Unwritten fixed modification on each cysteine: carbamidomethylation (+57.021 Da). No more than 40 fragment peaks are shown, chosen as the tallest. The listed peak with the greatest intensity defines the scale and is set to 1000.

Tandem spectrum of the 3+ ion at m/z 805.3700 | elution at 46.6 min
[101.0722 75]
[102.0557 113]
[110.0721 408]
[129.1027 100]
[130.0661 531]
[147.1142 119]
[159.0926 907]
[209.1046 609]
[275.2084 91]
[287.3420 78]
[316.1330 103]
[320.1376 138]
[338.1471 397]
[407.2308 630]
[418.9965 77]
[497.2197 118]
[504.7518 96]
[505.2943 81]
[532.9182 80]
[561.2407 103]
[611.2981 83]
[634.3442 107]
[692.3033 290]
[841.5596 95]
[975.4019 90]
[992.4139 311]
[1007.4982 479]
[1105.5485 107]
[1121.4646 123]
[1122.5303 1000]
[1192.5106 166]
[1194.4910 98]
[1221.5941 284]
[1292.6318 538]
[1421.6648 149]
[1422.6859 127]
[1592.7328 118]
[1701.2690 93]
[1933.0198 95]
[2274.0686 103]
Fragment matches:
147.1142: y1 +K
275.2084: y2 +K
505.2943: y4 +TE
634.3442: y5 +E
1007.4982: y9
1122.5303: y10 +D
1221.5941: y11 +V
611.2981: y11(2+)
1292.6318: y12 +A
1421.6648: y13 +E
209.1046: b2 +HA
338.1471: b3 +E
692.3033: b6 +PEQ
992.4139: b8 +NW
1121.4646: b9 +E
561.2407: b9(2+)
1192.5106: b10 +A
129.1027: y1-H2O
320.1376: b3-H2O
975.4019: b8-NH3
101.0722: Imm-Q
102.0557: Imm-E
110.0721: Imm-H
159.0926: Imm-W
Suggested sequence: HAEPEQNWEAVDGSQTETEKK as its M+1 isotope (prob. 90%)
Modifications: none
Chemical formula: C101H153N29O40
Calculated monoisotopic mass: 2412.0830 Da
Backbone bonds with an ion: 12 of 20
Protein: Cation-independent mannose-6-phosphate receptor (IGF2R, P11717)
Species: Homo sapiens
Measured neutral mass: 2413.088 Da (M+1 peak)
Order not shown by the fragments: H1-A2, P4-Q6, N7-W8, G13-T16, T18-E19

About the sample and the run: Organism(s): Homo sapiens. Conditions of this sample: strain: HMEC; material: cell line. enzyme=trypsin. Which fragmentation method? HCD.